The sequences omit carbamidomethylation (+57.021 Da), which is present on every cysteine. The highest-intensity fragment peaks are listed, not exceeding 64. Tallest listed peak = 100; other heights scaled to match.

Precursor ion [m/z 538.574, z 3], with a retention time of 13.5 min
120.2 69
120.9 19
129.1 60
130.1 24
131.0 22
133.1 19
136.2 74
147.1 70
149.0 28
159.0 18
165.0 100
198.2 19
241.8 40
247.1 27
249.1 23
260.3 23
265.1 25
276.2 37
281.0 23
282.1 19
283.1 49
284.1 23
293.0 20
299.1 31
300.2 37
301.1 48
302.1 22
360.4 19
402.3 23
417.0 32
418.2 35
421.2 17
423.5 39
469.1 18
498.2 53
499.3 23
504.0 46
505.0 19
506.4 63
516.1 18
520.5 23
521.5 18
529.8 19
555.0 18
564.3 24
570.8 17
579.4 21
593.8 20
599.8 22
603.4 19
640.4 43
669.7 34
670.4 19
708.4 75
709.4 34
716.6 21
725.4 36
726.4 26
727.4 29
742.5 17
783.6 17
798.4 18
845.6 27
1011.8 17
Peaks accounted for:
y1 +K 147.1
y2 +I 260.3
y5 +SGC 564.3
y7 +GS 708.4
y8 +H 845.6
y8^2 423.5
y12^2 669.7
b2 +FQ 276.2
y1-H2O 129.1
y3-H2O 402.3
b3-H2O 421.2
imm. F 120.2
imm. Y 136.2
y7+i 709.4
Best hit: FQYENSHGSSGCIK [0.90]
Molecular formula: C68H100N20O24S; Theoretical neutral mass: 1612.6940 Da; Explained intensity: 31%; Bonds covered: 6 of 13; Observed mass: 1612.700 Da

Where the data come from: The sample originates from Sus scrofa domesticus. Conditions of this sample: strain: Yorkshire; material: seminal plasma extracellular vesicles; extract: ultracentrifugation-isolated vesicles, urea lysis, FASP trypsin digest. The enzyme used for digestion was trypsin. The instrument was Orbitrap Fusion, and the fragmentation method was HCD. Fragment m/z values are accurate only to about 0.5.